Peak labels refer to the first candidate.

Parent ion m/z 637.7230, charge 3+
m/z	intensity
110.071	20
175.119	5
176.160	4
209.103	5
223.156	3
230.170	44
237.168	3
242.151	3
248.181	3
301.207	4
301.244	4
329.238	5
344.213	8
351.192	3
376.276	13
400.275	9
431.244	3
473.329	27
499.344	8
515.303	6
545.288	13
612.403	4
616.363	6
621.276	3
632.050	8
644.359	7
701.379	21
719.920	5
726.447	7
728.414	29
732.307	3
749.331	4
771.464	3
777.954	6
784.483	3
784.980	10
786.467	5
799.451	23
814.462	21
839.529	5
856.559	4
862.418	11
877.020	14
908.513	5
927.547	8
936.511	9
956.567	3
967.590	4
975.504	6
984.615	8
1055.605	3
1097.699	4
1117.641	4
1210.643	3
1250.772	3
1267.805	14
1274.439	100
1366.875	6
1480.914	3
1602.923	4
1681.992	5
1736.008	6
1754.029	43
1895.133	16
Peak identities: 376.28 y1 | 473.33 y2 | 237.17 y2++ | 856.56 y5 | 984.62 y6 | 1097.70 y7 | 1267.81 y9 | 1366.88 y10 | 1480.91 y11 | 784.48 y12++ | 344.21 b1 | 431.24 b2 | 545.29 b3 | 644.36 b4 | 701.38 b5 | 814.46 b6 | 927.55 b7 | 1055.61 b8 | 719.92 b11++ | 612.40 y3-NH3 | 726.45 y4-NH3 | 839.53 y5-NH3 | 967.59 y6-NH3 | 1250.77 y9-NH3 | 616.36 a4 | 786.47 a6 | 632.05 prec-NH3+++ | 230.17 intact tag
Peptide: [TMT6plex]-NSNVGLIQLNRPK[TMT6plex] (very strong, 99%)
Monoisotopic mass: 1910.1467 Da
Share of listed intensity explained: 40%
Bond coverage: 10 of 12
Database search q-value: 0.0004
Stretches of unproven order: L9-R11

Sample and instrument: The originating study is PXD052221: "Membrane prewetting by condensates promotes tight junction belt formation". Source organism: Canis lupus familiaris. Conditions of this sample: strain: MDCK-II. Protein digestion was performed with trypsin. Instrument used: Orbitrap Fusion Lumos.